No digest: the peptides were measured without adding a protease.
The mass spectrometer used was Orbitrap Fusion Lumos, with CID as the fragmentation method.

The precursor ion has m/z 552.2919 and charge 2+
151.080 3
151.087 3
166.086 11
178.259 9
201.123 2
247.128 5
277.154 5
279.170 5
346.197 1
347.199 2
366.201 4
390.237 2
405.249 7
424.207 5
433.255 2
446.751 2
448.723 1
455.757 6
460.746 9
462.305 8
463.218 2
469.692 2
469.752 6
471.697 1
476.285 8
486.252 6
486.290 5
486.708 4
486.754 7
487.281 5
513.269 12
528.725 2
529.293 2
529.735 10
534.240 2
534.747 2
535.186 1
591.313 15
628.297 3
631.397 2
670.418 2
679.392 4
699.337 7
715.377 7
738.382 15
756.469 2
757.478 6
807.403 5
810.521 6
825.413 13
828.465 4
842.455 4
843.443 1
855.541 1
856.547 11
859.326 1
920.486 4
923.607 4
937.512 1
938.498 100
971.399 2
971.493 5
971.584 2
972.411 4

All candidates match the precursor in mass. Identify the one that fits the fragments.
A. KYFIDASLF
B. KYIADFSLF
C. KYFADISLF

B; KYIADFSLF.

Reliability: 99%
Peaks accounted for: 938.498 [b8], 738.382 [b6], 591.313 [b5], 825.413 [b7], 513.269 [y4], 166.086 [y1], 460.746 [b8-H2O++], 476.285 [b4], 699.337 [y6], 405.249 [b3], 469.752 [b8++], 807.403 [b7-H2O], 279.170 [y2], 277.154 [internal YI], 920.486 [b8-H2O], 366.201 [y3], 628.297 [y5], 463.218 [internal YIAD], 201.123 [internal SL]